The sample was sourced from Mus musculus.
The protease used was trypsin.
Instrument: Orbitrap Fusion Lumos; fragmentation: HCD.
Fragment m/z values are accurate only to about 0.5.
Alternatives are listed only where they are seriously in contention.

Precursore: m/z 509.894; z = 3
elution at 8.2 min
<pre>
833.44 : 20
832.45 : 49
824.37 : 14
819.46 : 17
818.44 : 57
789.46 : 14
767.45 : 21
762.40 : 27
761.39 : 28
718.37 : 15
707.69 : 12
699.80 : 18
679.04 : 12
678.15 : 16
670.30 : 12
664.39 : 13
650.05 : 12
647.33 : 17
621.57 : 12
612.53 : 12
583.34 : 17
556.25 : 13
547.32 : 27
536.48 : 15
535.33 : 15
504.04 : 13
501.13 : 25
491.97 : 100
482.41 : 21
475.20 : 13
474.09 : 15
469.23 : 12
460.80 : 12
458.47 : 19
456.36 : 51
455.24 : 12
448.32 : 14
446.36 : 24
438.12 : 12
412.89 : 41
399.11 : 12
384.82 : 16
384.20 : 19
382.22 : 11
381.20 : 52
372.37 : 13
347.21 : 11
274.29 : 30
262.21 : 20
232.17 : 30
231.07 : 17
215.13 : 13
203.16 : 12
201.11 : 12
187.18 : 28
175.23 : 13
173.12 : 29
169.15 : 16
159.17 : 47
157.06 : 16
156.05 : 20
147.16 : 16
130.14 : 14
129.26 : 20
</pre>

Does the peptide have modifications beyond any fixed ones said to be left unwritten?
No modification to report.

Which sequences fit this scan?
EGTEEASGPSHVDGR
Certainty: near certain, 99%

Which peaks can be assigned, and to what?
* 175.23 = y1
* 232.17 = y2
* 347.21 = y3
* 446.36 = y4
* 583.34 = y5
* 670.30 = y6
* 767.45 = y7
* 384.20 = y7(2+)
* 412.89 = y8(2+)
* 456.36 = y9(2+)
* 491.97 = y10(2+)
* 556.25 = y11(2+)
* 699.80 = y14(2+)
* 187.18 = b2
* 761.39 = b8
* 381.20 = b8(2+)
* 169.15 = b2-H2O
* 159.17 = a2

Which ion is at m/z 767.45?
The signal at m/z 767.45 is annotated y7: the last 7 residues (PSHVDGR), charge 1+.